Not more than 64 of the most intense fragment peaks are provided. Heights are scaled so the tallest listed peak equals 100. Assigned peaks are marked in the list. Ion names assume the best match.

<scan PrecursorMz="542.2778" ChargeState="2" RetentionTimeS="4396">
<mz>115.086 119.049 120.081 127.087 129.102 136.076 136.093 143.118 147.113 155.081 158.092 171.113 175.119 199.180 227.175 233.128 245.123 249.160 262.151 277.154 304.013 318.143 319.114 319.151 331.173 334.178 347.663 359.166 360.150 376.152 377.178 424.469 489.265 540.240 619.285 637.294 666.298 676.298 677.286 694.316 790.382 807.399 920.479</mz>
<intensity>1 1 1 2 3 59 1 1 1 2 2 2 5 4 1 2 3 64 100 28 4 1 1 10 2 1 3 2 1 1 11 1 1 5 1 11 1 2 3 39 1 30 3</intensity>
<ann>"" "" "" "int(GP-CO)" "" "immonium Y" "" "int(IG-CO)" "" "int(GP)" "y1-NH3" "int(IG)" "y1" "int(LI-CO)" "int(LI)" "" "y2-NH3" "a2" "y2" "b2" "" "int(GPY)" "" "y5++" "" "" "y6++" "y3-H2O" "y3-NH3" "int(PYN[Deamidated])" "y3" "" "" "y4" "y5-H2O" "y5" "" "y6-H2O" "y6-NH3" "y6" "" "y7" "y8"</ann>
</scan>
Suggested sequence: YLIGPYN[Deamidated]SR - 99%
Calculated mass: 1082.5397 Da; Precursor error: +1.3 ppm; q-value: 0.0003; Observed mass: 1082.541 Da; Residues whose order the peaks leave open: none

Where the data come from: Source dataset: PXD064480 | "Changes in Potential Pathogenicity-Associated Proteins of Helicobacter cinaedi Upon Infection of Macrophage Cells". organism=Helicobacter cinaedi CCUG 18818 = ATCC BAA-847. The sample: strain: ATCC BAA-847. Protease for the digest: trypsin. The experiment used Q Exactive HF as its mass spectrometer.